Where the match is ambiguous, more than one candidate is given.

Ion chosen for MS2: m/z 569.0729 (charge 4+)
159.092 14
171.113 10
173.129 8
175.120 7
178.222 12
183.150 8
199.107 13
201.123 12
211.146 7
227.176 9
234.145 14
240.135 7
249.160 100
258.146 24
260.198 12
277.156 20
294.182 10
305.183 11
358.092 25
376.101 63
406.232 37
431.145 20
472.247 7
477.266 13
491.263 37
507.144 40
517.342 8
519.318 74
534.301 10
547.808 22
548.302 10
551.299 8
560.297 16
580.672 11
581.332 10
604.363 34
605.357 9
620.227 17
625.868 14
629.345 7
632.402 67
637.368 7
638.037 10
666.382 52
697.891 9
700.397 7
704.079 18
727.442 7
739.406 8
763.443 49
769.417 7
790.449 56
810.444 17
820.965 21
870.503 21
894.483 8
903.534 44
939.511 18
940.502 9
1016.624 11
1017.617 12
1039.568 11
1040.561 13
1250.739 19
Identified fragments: 159.09 -> immonium W | 171.11 -> internal GL | 173.13 -> internal LS-CO | 201.12 -> internal LS | 227.18 -> internal LL | 240.14 -> internal LSG-H2O | 249.16 -> a2 | 258.15 -> internal LSG | 260.20 -> y2 | 277.16 -> b2 | 517.34 -> y5 | 534.30 -> b5 | 580.67 -> y15+++ | 604.36 -> y6 | 625.87 -> y11++ | 629.35 -> b11++ | 637.37 -> y17+++ | 666.38 -> y18+++ | 704.08 -> y19+++ | 763.44 -> y13++ | 790.45 -> y7 | 820.97 -> y14++ | 870.50 -> y15++ | 903.53 -> y8 | 1016.62 -> y9 | 1250.74 -> y11
Sequence: YLSGLVDKFPHLLWSGTVLK 99%
Formula: C110H169N25O27; Source protein: Phosphatidylinositol 4-kinase alpha (PI4KA, P42356); Species: Homo sapiens; Precursor neutral mass: 2272.262 Da; Residues the ladder does not order: G4-L5, K8-F9, P10-H11, G16-V18, L19-K20

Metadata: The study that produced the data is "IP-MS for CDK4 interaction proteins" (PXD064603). The origin of the sample is Homo sapiens. Sample conditions: strain: HEK-293T; material: cells; genotype: Flag-CDK4 overexpression; treatment: anti-Flag immunoprecipitation; time: 48 h after transfection; extract: Flag M2-agarose pull-down, SDS-PAGE. The digesting enzyme was trypsin. MS instrument: Orbitrap Fusion Lumos | fragmentation: HCD.